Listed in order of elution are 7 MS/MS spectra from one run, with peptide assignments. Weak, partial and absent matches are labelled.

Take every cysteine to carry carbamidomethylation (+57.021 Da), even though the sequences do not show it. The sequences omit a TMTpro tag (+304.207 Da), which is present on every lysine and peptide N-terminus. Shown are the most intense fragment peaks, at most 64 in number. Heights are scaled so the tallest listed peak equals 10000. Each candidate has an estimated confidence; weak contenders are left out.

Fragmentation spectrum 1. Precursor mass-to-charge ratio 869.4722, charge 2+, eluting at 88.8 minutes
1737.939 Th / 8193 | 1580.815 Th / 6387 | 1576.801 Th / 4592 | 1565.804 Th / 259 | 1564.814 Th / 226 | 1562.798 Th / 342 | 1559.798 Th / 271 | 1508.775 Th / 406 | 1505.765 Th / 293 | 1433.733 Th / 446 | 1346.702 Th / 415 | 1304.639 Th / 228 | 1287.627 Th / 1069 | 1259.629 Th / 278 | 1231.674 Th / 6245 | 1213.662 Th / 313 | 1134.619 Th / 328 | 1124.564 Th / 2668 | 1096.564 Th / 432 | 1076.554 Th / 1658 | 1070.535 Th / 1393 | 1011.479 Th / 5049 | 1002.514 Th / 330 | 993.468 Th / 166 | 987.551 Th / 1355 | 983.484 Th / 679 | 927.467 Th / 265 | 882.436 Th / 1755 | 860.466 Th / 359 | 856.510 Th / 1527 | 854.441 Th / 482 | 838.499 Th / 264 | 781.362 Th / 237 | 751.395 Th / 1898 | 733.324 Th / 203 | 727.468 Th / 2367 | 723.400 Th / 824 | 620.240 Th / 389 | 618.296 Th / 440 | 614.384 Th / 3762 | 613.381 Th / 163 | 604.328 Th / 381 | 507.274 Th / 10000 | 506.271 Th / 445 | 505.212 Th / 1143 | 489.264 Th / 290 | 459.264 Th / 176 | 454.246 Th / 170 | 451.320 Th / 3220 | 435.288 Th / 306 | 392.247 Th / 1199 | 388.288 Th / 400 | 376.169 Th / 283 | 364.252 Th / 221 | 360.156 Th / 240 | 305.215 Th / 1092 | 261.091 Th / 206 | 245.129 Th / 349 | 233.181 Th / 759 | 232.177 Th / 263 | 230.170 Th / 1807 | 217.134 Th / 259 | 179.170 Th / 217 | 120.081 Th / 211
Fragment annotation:
120.081,Imm-F
217.134,internal-PF-28
245.129,internal-PF
261.091,internal-ME
305.215,whole tag
360.156,internal-DPF
364.252,a1
376.169,internal-PFM
392.247,b1
451.320,y1
489.264,b2-18
505.212,internal-PFME
507.274,b2
604.328,b3
614.384,y2
618.296,internal-PFMEI
723.400,a4
727.468,y3
751.395,b4
781.362,internal-PFMEIY
838.499,y4-18
854.441,a5
856.510,y4
860.466,p-18^2
882.436,b5
983.484,a6
987.551,y5
993.468,b6-18
1011.479,b6
1096.564,a7
1124.564,b7
1134.619,y6
1213.662,y7-18
1231.674,y7
1259.629,a8
1287.627,b8
1346.702,y8
1737.939,p
Likeliest peptide: SDPFMEIYK
Estimated probability: 0.99
Protein: Copine-6 (Cpne6, A6KH05)
Protein's organism: Rattus norvegicus

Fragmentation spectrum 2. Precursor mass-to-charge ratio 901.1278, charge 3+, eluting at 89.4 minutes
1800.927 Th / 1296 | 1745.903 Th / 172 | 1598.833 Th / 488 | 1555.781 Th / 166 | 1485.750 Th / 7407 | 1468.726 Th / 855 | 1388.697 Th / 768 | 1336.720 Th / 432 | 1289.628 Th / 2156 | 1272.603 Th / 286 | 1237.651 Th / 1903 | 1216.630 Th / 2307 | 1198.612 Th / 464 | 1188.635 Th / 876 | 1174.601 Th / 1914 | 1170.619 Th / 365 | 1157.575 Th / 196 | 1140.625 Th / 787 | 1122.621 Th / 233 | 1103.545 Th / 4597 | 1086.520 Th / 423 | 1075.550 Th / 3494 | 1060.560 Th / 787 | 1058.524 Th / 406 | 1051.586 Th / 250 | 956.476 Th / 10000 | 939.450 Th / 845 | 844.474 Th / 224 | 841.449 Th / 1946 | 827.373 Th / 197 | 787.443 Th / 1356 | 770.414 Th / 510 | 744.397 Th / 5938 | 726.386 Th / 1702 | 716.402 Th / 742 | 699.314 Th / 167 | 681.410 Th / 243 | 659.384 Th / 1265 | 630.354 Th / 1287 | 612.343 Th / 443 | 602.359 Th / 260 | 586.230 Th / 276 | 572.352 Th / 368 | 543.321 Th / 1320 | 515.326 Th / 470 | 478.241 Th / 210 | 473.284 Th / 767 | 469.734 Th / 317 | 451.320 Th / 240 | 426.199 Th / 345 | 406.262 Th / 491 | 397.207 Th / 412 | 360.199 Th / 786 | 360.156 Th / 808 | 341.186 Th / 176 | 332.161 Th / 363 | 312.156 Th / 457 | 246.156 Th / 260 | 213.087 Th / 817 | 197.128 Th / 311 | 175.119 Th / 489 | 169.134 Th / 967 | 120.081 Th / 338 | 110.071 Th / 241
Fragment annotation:
110.071,Imm-H
120.081,Imm-F
169.134,internal-PV-28
175.119,y1
197.128,internal-PV
213.087,internal-PD
312.156,internal-PVD
360.156,internal-PDF
360.199,y3
406.262,b1
426.199,internal-PVDN
469.734,b6-18^2
473.284,y4
515.326,a2
543.321,b2
572.352,y5
586.230,internal-PVDNC
602.359,a3
612.343,b3-18
630.354,b3
659.384,y6
699.314,internal-PVDNCL
716.402,a4
726.386,b4-18
744.397,b4
770.414,y7-17
787.443,y7
841.449,b5
939.450,b6-17
956.476,b6
1060.560,y9
1075.550,a7
1086.520,b7-17
1103.545,b7
1157.575,y10-17
1174.601,y10
1188.635,a8
1198.612,b8-18
1216.630,b8
1272.603,y11-17
1289.628,y11
1388.697,y12
1468.726,y13-17
1485.750,y13
1598.833,y14
1745.903,y15
Likeliest peptide: THSNPDFLPVDNCLQSVLGQR
Estimated probability: 0.99

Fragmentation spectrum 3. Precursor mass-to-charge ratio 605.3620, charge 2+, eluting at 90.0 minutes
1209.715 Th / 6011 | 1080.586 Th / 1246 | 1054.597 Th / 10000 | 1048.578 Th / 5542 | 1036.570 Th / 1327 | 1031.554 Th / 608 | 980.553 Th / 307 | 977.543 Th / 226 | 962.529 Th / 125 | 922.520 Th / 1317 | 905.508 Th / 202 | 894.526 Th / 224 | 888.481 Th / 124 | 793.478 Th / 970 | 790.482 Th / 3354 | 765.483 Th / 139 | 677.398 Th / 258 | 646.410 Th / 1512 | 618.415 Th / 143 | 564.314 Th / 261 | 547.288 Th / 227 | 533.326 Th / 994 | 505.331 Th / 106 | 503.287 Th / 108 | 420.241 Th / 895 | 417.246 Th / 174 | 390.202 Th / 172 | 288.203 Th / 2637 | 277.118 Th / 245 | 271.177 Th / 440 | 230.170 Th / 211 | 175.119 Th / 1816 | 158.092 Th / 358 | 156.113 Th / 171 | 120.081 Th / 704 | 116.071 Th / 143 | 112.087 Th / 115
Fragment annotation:
112.087,Imm-R-17
120.081,Imm-F
158.092,y1-17
175.119,y1
271.177,y2-17
288.203,y2
390.202,internal-IFE
417.246,y3
420.241,b1
503.287,internal-IIFE
505.331,a2
533.326,b2
547.288,y4-17
564.314,y4
618.415,a3
646.410,b3
677.398,y5
765.483,a4
790.482,y6
793.478,b4
894.526,a5
922.520,b5
1209.715,p
Likeliest peptide: DIIFELR
Estimated probability: 0.50
Alternative assignments: DLLFEIR - 0.50

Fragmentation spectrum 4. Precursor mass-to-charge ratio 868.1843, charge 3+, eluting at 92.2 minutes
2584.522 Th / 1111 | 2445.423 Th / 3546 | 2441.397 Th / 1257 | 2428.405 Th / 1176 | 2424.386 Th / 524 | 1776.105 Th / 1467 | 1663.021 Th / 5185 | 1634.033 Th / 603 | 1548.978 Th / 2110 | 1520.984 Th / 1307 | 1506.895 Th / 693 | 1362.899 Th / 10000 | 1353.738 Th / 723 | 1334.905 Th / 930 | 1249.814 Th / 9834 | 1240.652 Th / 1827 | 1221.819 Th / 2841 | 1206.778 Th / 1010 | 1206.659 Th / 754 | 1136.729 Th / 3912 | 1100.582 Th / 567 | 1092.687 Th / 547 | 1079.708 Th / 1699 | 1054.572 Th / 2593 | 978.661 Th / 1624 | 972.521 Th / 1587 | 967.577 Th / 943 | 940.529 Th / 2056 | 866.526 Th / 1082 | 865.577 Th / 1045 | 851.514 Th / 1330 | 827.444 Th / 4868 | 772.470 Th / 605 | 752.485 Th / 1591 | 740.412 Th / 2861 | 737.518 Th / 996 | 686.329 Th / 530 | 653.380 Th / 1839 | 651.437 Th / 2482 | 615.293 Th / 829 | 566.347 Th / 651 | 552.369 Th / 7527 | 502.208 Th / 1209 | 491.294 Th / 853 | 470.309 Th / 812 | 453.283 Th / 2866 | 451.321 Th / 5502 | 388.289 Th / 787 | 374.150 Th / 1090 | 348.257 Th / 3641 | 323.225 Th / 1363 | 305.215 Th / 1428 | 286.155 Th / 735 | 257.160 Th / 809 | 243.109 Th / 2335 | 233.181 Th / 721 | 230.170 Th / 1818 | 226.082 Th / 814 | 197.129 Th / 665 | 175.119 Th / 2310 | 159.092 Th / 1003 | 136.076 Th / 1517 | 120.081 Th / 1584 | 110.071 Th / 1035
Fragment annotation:
159.092,Imm-W
305.215,whole tag
451.321,y1
566.347,y2
653.380,y3
737.518,b1
740.412,y4
827.444,y5
865.577,b2
940.529,y6
978.661,b3
1054.572,y7
1079.708,b4
1136.729,b5
1221.819,a6
1240.652,y8
1249.814,b6
1334.905,a7
1353.738,y9
1362.899,b7
1520.984,a8
1548.978,b8
1663.021,b9
1776.105,b10
Likeliest peptide: KQITGLLWNLSSSDK
Estimated probability: 0.99
Protein: Isoform 2 of Plakophilin-2 (Pkp2, F1M7L9-2)
Protein's organism: Rattus norvegicus

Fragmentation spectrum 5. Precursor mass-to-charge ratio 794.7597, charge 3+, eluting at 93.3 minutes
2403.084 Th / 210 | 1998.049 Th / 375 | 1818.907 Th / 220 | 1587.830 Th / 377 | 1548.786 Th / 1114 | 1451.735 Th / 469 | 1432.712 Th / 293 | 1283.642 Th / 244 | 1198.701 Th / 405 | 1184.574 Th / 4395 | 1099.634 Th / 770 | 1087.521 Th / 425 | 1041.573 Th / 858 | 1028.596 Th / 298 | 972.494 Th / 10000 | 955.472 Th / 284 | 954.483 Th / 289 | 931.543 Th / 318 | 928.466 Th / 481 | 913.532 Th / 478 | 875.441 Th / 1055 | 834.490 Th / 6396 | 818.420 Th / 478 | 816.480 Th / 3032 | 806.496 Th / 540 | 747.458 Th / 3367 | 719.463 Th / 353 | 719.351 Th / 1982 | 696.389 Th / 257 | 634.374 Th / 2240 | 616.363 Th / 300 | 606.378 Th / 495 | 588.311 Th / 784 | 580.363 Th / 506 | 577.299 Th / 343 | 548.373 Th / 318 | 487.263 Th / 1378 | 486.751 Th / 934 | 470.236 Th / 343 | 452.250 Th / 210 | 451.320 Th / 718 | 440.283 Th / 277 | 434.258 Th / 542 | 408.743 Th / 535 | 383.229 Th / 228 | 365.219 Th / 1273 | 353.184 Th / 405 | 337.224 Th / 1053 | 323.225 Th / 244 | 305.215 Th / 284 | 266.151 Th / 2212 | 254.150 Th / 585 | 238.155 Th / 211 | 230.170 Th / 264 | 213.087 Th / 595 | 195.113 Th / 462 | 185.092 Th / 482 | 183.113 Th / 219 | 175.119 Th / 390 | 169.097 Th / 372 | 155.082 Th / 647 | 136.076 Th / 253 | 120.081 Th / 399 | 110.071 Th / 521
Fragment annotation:
155.082,internal-PG
169.097,internal-PA
175.119,y1
185.092,internal-SP
195.113,internal-PP
213.087,internal-PD
254.150,internal-PGV
266.151,internal-PPA
305.215,whole tag
353.184,internal-SPPA
365.219,internal-PPAV
434.258,b1
470.236,y5-17
486.751,y10^2
487.263,y5
577.299,internal-PPAVPD
588.311,y6
606.378,a3
616.363,b3-18
634.374,b3
719.351,y7
719.463,a4
747.458,b4
806.496,a5
816.480,b5-18
818.420,y8
834.490,b5
875.441,y9
913.532,b6-18
931.543,b6
954.483,y10-18
955.472,y10-17
972.494,y10
1028.596,b7
1087.521,y11
1099.634,b8
1184.574,y12
1198.701,b9
1283.642,y13
1451.735,y15
1548.786,y16
Likeliest peptide: ESLLSPPAVPDPGVMTPGSAR
Estimated probability: 0.99

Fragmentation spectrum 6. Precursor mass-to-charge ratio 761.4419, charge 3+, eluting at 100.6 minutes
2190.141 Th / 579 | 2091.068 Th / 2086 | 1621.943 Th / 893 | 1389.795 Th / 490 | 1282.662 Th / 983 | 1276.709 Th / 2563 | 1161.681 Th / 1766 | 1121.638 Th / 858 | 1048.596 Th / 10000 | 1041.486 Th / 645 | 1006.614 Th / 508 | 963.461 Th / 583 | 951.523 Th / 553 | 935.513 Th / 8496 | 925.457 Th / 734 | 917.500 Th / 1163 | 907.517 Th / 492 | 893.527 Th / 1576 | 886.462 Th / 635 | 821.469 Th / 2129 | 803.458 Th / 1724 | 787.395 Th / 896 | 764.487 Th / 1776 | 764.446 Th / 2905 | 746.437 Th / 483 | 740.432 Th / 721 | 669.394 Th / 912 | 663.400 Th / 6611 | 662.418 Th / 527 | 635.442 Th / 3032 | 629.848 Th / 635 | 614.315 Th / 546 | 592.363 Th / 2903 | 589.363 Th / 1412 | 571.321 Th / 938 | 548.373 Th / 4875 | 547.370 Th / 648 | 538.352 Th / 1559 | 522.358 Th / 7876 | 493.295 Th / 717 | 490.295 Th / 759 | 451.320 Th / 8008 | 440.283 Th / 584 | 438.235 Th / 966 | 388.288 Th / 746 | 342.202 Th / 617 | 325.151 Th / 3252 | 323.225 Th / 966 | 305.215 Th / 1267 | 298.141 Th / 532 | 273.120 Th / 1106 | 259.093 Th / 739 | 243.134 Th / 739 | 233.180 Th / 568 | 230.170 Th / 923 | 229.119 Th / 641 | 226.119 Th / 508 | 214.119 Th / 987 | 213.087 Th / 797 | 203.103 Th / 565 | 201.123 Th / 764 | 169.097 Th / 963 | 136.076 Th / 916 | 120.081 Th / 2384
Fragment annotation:
201.123,internal-LD-28
229.119,internal-LD
243.134,internal-LE
259.093,internal-EE
273.120,internal-TGN
305.215,whole tag
342.202,internal-LLD
451.320,y1
493.295,b2
522.358,y2
592.363,b3
635.442,y3
663.400,b4
746.437,b5-18
764.446,b5
764.487,y4
803.458,b6-18
821.469,b6
893.527,y5
907.517,a7
917.500,b7-18
935.513,b7
1006.614,y6
1048.596,b8
1121.638,y7
1161.681,b9
1276.709,b10
1389.795,b11
Likeliest peptide: TSVATGNLLDLEELAK
Estimated probability: 0.99
Protein: Low density lipoprotein receptor adapter protein 1 (Ldlrap1, D3ZAR1)
Protein's organism: Rattus norvegicus

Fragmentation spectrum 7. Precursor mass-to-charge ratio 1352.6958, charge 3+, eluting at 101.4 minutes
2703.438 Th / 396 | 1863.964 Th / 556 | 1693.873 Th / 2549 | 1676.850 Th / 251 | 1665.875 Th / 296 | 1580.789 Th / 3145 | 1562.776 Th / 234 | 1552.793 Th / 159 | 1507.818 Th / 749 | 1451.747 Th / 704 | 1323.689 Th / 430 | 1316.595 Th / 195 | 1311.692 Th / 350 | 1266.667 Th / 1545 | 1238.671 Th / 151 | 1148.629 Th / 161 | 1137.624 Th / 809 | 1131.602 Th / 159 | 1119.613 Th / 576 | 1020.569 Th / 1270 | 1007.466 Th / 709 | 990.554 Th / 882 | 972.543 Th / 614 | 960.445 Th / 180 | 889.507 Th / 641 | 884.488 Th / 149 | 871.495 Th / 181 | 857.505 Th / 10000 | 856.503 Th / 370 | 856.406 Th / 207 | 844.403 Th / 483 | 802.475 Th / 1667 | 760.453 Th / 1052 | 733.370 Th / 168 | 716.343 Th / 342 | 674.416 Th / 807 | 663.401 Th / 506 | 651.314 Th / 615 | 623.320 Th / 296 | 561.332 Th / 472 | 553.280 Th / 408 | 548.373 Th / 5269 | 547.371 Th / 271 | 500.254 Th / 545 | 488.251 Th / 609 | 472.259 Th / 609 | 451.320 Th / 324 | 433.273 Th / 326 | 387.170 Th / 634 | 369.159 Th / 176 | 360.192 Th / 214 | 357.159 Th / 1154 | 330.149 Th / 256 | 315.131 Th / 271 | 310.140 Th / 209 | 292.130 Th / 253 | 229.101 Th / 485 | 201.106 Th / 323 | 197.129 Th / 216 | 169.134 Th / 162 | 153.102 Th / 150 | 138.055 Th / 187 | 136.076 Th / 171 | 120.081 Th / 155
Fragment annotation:
120.081,Imm-F
136.076,Imm-Y
169.134,internal-PV-28
197.129,internal-PV
201.106,internal-PM-28
229.101,internal-PM
292.130,internal-YQ
310.140,internal-PPD
315.131,internal-EGQ
330.149,internal-PMT
357.159,internal-PMQ
360.192,internal-PVY
387.170,internal-PMTG
433.273,b1
451.320,y1
488.251,internal-QPVY
500.254,internal-PMTGI
548.373,y2
553.280,internal-PMQPV
561.332,b2
651.314,internal-PVYQY
663.401,y3
674.416,b3
716.343,internal-PMQPVY
760.453,y4
802.475,b4
857.505,y5
871.495,b5-18
889.507,b5
972.543,b6-18
990.554,b6
1020.569,y6
1119.613,b7-18
1131.602,y7-17
1137.624,b7
1148.629,y7
1238.671,a8
1266.667,b8
1311.692,y8
1323.689,b9
1451.747,b10
1507.818,y10
1552.793,a11
1562.776,b11-18
1580.789,b11
1665.875,a12
1676.850,b12-17
1693.873,b12
1863.964,y13
Likeliest peptide: QQLQSTFEGQEIPMTGIPMQPVYQYPPDPK
Estimated probability: 0.99
Protein: Proline rich membrane protein (Shisa4, A0MV40)
Protein's organism: Rattus norvegicus

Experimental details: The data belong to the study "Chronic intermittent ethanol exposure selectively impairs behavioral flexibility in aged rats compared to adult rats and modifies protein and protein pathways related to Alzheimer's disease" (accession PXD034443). The sample derives from Rattus norvegicus. Digest: trypsin. The experiment used Q Exactive HF as its mass spectrometer.